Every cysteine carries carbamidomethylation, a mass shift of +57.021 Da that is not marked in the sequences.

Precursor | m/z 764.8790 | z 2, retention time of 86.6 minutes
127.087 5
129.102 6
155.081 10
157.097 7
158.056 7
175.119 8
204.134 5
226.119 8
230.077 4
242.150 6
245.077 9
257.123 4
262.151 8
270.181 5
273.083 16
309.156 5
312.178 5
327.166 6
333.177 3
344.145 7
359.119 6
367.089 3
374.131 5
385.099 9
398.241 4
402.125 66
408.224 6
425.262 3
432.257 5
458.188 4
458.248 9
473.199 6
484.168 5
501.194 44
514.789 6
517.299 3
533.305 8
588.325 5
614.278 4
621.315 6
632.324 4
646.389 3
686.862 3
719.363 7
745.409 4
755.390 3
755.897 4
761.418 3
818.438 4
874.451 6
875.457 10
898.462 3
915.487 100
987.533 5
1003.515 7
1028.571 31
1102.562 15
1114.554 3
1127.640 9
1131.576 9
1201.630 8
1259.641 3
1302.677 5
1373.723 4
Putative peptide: [Carbamyl]-NDEVLPVMYIHR
P(correct): 99%
Modifications: carbamylation on the N-terminus | Formula: C67H105N19O20S | Intensity explained: 62% | Backbone bonds with an ion: 11 of 11 | From protein: Smad nuclear-interacting protein 1 (SNIP1, Q8TAD8) | Protein positions: 266-277 | Precursor neutral mass: 1527.743 Da | Residues the ladder does not order: none
Peak annotations: b1 = 158.056 | y1 = 175.119 | internal DE = 245.077 | b2 = 273.083 | y2 = 312.178 | internal DEV = 344.145 | a3 = 374.131 | b3-NH3 = 385.099 | b3 = 402.125 | y3 = 425.262 | y7^2 = 458.248 | a4 = 473.199 | b4-NH3 = 484.168 | b4 = 501.194 | y8^2 = 514.789 | y4 = 588.325 | b5 = 614.278 | y5 = 719.363 | y6 = 818.438 | y7-NH3 = 898.462 | y7 = 915.487 | y8 = 1028.571 | y9 = 1127.640

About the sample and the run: The specimen is from Homo sapiens. Conditions of this sample: strain: U2OS; treatment: hydroxyurea; time: 24 h; extract: His10-SUMO-2 conjugate purification (denaturing). Digestion protease: trypsin. How were the ions fragmented? By HCD.